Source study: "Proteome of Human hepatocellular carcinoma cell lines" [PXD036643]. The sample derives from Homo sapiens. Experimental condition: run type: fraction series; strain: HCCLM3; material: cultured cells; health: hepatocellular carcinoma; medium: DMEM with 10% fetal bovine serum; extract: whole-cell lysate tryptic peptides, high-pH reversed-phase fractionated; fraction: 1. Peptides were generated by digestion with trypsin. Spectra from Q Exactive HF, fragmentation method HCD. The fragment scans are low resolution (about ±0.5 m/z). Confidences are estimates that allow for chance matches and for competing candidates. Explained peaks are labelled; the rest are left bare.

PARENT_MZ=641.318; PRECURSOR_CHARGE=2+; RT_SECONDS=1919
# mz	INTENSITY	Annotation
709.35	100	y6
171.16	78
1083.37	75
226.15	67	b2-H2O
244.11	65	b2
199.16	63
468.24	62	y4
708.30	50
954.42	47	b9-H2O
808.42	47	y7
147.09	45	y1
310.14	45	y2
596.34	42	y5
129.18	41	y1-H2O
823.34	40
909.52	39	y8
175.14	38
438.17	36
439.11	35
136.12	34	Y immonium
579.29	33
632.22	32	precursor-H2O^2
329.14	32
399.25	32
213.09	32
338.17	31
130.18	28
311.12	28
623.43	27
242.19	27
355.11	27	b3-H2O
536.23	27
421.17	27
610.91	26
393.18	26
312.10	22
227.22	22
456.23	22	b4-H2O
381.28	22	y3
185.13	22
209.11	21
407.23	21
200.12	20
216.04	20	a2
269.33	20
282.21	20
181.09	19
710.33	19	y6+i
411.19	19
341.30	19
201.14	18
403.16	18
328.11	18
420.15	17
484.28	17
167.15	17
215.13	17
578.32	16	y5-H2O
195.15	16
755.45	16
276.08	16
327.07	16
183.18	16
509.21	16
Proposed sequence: ENETVIQSAYK, very high, 99%
PTMs: none | Molecular formula: C55H88N14O21 | Bond coverage: 9 of 10 | Source protein: Probable ATP-dependent RNA helicase DDX60-like (DDX60L, Q5H9U9) | Neutral mass: 1280.621 Da | Residues the ladder does not order: E1-N2